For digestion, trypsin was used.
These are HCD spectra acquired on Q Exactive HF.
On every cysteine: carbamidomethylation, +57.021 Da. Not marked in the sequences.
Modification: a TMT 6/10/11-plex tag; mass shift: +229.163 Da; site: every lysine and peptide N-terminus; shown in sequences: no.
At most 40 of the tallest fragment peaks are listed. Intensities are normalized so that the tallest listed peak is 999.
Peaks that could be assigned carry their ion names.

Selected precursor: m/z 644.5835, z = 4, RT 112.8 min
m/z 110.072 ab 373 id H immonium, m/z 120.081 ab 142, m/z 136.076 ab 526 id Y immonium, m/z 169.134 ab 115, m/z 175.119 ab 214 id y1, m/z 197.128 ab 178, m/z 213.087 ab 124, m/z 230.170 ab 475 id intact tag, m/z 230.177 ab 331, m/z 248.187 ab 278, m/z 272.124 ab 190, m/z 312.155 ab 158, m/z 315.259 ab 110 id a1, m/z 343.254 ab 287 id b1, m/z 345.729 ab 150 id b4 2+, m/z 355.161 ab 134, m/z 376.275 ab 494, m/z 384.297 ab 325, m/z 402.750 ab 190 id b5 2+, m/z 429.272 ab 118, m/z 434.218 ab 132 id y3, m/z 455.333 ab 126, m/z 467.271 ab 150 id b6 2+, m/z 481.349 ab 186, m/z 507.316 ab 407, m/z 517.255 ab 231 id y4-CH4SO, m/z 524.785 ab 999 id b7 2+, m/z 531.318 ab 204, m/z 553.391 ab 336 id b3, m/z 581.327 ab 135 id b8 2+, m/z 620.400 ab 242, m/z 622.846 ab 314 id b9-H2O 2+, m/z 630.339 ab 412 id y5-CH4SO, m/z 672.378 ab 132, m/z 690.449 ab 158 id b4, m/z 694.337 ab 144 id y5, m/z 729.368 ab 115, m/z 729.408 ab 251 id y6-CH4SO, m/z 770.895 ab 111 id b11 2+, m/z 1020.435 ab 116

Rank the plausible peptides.
IPIHNEDITYDELVLM(ox)MQR [90%] or IPIHNEDITYDELVLMM(ox)QR [10%]
The peaks do not settle the modification site.

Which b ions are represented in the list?
b1, b3, b4, b5, b6, b7, b8 and b11.

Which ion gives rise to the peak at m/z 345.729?
The signal at m/z 345.729 is annotated b4 2+: the first 4 residues (IPIH), charge 2+.

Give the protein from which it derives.
Protein TFG (TFG, Q92734), residues 24 to 42.